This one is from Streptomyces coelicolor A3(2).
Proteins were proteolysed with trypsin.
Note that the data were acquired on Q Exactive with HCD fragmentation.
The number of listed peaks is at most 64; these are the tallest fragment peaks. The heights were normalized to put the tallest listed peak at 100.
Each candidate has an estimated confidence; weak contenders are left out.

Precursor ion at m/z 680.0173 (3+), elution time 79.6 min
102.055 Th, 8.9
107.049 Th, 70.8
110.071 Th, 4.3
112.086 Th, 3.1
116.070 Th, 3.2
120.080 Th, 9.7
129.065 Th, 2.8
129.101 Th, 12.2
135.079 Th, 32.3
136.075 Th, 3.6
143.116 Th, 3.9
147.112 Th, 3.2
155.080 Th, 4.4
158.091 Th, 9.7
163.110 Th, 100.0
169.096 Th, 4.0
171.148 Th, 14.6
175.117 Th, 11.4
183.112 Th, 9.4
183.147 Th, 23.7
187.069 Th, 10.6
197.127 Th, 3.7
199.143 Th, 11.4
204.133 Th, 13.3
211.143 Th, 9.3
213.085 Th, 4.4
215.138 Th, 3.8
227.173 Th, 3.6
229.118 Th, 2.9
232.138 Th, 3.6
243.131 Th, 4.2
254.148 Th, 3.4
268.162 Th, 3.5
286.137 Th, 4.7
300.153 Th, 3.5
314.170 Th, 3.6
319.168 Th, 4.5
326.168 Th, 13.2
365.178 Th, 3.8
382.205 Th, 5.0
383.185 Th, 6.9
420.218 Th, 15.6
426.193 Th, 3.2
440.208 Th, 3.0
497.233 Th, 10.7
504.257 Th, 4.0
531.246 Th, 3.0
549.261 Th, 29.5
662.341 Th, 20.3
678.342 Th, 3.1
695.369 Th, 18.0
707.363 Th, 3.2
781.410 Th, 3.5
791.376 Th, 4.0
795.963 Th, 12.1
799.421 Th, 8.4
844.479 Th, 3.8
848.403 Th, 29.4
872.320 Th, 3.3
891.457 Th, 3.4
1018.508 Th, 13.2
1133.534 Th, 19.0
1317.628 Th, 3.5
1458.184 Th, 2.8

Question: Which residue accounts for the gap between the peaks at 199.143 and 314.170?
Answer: Peak-to-peak difference 115.027; matches aspartate (D), residue mass 115.027.

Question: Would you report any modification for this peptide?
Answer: Nope.

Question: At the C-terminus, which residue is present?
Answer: Arginine [R].

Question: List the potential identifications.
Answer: VVDPLGNPIDGLGEIETSGR (confident)

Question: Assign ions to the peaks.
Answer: 102.06: Imm-E, 112.09: Imm-R-NH3, 158.09: y1-NH3, 171.15: a2, 175.12: y1, 199.14: b2, 232.14: y2, 268.16: internal-PLG, 286.14: internal-IDG, 300.15: internal-LGE, 314.17: b3, 319.17: y3, 326.17: internal-DPL, 382.21: internal-PLGN, 420.22: y4, 440.21: internal-NPID, 531.25: y5-H2O, 549.26: y5, 662.34: y6, 678.34: b7-NH3, 695.37: b7, 791.38: y7, 848.40: y8, 1018.51: y10, 1133.53: y11

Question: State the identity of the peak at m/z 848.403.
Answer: The signal at m/z 848.403 corresponds to y8, namely the last 8 residues (GEIETSGR), charge 1+.

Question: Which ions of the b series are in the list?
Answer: b2, b3 and b7.

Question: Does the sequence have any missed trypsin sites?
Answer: Missed cleavages: none.